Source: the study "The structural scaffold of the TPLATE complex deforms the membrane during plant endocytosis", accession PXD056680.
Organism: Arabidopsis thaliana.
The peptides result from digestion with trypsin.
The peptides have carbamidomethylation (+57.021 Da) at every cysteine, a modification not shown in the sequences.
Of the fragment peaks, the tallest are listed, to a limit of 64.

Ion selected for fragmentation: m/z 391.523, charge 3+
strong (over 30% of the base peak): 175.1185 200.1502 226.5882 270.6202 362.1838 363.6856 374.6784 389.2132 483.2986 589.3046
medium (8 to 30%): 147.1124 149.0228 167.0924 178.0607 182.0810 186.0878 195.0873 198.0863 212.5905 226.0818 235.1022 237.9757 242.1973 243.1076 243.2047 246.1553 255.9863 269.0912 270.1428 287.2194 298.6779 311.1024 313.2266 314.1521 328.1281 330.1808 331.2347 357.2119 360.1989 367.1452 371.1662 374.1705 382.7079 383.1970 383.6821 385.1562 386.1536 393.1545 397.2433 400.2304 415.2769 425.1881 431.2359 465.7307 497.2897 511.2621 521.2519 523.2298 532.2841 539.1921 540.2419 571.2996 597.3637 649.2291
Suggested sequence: NQFGHGTANAR (0.99)
Theoretical neutral mass: 1171.5483 Da | Explained intensity: 30% | Backbone bonds with an ion: 8 of 10 | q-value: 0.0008 | Stretches of unproven order: N1-Q2, F3-G4
Marked peaks:
175.1185 → y1
226.0818 → b2-NH3
243.1076 → b2
246.1553 → y2
360.1989 → y3
362.1838 → a3
363.6856 → y7++
383.6821 → y8-NH3++
431.2359 → y4
465.7307 → y9++
521.2519 → y10-NH3++
532.2841 → y5
571.2996 → y6-H2O
589.3046 → y6